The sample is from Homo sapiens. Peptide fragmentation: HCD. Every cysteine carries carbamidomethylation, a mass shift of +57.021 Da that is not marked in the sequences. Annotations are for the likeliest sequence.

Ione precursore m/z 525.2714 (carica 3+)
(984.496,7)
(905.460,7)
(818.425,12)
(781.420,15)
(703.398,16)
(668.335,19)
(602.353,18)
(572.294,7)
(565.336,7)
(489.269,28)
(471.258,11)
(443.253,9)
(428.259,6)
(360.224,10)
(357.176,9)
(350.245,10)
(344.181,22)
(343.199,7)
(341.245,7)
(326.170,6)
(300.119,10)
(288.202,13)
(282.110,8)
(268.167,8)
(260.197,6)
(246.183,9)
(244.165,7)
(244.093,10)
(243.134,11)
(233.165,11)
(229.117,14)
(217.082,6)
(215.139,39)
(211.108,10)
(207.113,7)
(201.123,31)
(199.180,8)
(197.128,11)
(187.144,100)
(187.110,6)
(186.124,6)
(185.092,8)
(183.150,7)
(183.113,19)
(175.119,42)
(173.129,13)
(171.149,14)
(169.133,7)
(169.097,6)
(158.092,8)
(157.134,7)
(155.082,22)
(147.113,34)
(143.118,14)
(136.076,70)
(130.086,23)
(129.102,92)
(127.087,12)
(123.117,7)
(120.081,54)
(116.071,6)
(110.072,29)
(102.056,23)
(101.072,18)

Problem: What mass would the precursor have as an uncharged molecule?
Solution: The value is 1572.792 Da, the product of (m/z − 1.00728) and 3.

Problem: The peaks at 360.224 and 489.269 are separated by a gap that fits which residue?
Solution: The difference is 129.045, which corresponds to glutamate (E), residue mass 129.043.

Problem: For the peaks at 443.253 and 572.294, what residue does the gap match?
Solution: That is a gap of 129.041, so it matches glutamate (E) (residue mass 129.043).

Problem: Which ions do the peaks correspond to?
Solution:
  147.113 y(1)
  246.183 y(2)
  360.224 y(3)
  489.269 y(4)
  602.353 y(5)
  703.398 y(6)
  818.425 y(7)
  905.460 y(8)
  215.139 b(2)
  344.181 b(3)
  443.253 b(4)
  572.294 b(5)
  129.102 y(1)-H2O
  130.086 y(1)-NH3
  343.199 y(3)-NH3
  471.258 y(4)-H2O
  984.496 y(9)-H2O
  197.128 b(2)-H2O
  326.170 b(3)-H2O
  187.144 a(2)
  282.110 int(PSD-H2O)
  300.119 int(PSD)
  357.176 int(IEN)
  102.056 imm E

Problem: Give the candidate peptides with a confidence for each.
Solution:
1. TLEVEPSDTIENVK - secure, 99%

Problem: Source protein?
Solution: Ubiquitin-ribosomal protein eL40 fusion protein (UBA52, P62987), residues 14 to 27 (shared; other genes: 3).